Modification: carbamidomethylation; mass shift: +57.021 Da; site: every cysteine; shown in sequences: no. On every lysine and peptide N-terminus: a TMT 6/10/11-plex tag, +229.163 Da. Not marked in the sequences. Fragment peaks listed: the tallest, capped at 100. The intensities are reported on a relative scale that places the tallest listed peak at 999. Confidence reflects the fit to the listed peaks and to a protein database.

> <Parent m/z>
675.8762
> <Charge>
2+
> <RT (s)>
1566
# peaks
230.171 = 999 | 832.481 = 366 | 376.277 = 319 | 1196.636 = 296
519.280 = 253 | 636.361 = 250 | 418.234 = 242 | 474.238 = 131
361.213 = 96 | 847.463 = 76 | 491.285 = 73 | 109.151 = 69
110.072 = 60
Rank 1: MGTPVMEK (confidence 99%)
Cleavages seen: 5 of 7
Source protein: phosphoenolpyruvate carboxykinase (GTP) (pck2, Q6P3H6)
Species: Danio rerio
Observed mass: 1349.738 Da
Order not shown by the fragments: P4-V5, M6-E7
Assigned peaks: 230.17 cleaved tag | 361.21 b1 | 376.28 y1 | 418.23 b2 | 491.29 a3 | 519.28 b3 | 636.36 y3 | 832.48 y5

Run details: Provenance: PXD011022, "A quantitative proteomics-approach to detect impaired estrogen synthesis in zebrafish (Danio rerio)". The biological source of the sample is Danio rerio. The protease used was trypsin. The peptides were measured on Q Exactive.